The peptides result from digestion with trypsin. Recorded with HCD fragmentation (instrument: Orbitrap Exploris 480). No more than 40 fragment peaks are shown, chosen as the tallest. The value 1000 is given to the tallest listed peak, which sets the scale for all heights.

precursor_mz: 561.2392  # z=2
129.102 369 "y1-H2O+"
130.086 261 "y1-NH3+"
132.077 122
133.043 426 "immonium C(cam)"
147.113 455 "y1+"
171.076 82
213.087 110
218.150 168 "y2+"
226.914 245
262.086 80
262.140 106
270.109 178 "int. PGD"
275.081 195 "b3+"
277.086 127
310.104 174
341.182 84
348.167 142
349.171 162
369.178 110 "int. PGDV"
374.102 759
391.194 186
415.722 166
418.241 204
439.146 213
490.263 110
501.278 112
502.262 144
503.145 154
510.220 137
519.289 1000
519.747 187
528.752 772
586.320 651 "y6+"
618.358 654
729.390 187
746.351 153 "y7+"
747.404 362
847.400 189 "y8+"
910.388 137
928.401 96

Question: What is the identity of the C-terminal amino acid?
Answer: K (lysine).

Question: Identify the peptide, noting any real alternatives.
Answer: GGC[Carbamidomethyl]TC[Carbamidomethyl]PGDVAK (confidence 99%)